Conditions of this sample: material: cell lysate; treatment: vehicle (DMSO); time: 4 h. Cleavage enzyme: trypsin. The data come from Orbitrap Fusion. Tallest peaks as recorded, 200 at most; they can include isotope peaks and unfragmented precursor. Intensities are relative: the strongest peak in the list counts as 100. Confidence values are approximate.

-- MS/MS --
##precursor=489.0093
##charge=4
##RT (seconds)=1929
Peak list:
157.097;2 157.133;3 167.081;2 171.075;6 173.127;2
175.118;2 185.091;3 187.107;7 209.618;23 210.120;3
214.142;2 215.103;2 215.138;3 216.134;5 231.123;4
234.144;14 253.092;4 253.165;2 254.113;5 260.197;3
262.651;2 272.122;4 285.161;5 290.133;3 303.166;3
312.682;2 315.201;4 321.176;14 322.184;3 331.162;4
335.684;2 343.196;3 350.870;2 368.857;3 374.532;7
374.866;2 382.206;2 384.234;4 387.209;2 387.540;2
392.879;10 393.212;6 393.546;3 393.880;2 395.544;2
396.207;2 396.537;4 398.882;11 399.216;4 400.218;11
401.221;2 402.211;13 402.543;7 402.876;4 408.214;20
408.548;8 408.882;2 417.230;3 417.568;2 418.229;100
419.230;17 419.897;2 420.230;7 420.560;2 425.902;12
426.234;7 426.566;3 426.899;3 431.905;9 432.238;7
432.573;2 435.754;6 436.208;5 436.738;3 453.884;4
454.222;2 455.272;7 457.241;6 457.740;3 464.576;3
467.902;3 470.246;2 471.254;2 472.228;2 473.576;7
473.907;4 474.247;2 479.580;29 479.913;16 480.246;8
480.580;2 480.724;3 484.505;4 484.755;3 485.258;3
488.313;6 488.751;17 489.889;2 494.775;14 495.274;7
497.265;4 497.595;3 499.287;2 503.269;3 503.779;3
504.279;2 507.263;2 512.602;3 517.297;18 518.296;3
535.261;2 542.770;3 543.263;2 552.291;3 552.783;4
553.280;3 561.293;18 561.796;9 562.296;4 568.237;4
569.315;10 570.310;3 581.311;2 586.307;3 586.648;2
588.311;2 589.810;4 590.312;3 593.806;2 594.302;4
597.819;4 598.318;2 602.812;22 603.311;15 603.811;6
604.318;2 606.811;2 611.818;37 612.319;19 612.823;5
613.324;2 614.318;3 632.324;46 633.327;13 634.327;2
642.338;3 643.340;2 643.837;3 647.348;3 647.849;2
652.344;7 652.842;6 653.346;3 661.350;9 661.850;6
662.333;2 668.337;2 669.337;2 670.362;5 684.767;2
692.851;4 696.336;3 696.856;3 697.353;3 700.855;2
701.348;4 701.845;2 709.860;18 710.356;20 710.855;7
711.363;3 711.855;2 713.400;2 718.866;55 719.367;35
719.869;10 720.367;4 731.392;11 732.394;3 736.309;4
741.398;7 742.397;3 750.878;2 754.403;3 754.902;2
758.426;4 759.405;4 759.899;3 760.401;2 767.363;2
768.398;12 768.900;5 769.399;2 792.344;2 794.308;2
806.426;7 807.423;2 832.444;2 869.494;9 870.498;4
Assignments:
| m/z | ion |
|---|---|
| 234.144 | y2 +SK |
| 321.176 | y3 +S |
| 418.229 | y4 +P |
| 209.618 | y4++ |
| 517.297 | y5 +V |
| 632.324 | y6 +D |
| 731.392 | y7 +V |
| 832.444 | y8 +T |
| 542.770 | y10++ +HD |
| 606.811 | y11++ +K |
| 642.338 | y12++ +A |
| 692.851 | y13++ +T |
| 384.234 | b3 +IRN |
| 455.272 | b4 +A |
| 569.315 | b5 +N |
| 285.161 | b5++ |
| 670.362 | b6 +T |
| 335.684 | b6++ |
| 741.398 | b7 +A |
| 869.494 | b8 +K |
| 503.779 | b9++ +H |
| 561.293 | b10++ +D |
| 374.532 | b10+++ |
| 611.818 | b11++ +T |
| 408.214 | b11+++ |
| 661.350 | b12++ +V |
| 718.866 | b13++ +D |
| 479.580 | b13+++ |
| 768.398 | b14++ +V |
| 512.602 | b14+++ |
| 216.134 | y2-H2O |
| 303.166 | y3-H2O |
| 400.218 | y4-H2O |
| 499.287 | y5-H2O |
| 614.318 | y6-H2O |
| 253.165 | b2-NH3 |
| 552.291 | b5-NH3 |
| 494.775 | b9-H2O++ |
| 552.783 | b10-NH3++ |
| 602.812 | b11-H2O++ |
| 709.860 | b13-H2O++ |
| 710.356 | b13-NH3++ |
| 713.400 | a7 |
| 484.505 | parent-H2O++++ |
| 484.755 | parent-NH3++++ |
| 157.097 | int. PS-CO |
| 167.081 | int. PS-H2O |
| 185.091 | int. PS |
| 187.107 | int. VD-CO |
| 215.103 | int. VD |
| 253.092 | int. HD |
| 254.113 | int. PSS-H2O |
| 272.122 | int. PSS |
| 210.120 | y4++ iso1 |
| 374.866 | b10+++ iso1 |
| 401.221 | y4-H2O iso1 |
| 408.548 | b11+++ iso1 |
| 408.882 | b11+++ iso2 |
| 419.230 | y4 iso1 |
| 420.230 | y4 iso2 |
| 479.913 | b13+++ iso1 |
| 480.246 | b13+++ iso2 |
| 480.580 | b13+++ iso3 |
| 495.274 | b9-H2O++ iso1 |
| 504.279 | b9++ iso1 |
| 518.296 | y5 iso1 |
| 553.280 | b10-NH3++ iso1 |
| 561.796 | b10++ iso1 |
| 562.296 | b10++ iso2 |
| 603.311 | b11-H2O++ iso1 |
| 603.811 | b11-H2O++ iso2 |
| 604.318 | b11-H2O++ iso3 |
| 612.319 | b11++ iso1 |
| 612.823 | b11++ iso2 |
| 613.324 | b11++ iso3 |
| 633.327 | y6 iso1 |
| 634.327 | y6 iso2 |
| 661.850 | b12++ iso1 |
| 710.855 | b13-NH3++ iso1 |
| 711.363 | b13-NH3++ iso2 |
| 719.367 | b13++ iso1 |
| 719.869 | b13++ iso2 |
| 720.367 | b13++ iso3 |
| 732.394 | y7 iso1 |
| 742.397 | b7 iso1 |
| 768.900 | b14++ iso1 |
| 769.399 | b14++ iso2 |
| 870.498 | b8 iso1 |
Peptide candidates:
1) IRNANTAKHDTVDVPSSK [99%]
Mods: none; Chemical formula: C81H137N27O29; Intensity explained: 69%; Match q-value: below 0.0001; Order taken from the database: I1-N3, S17-K18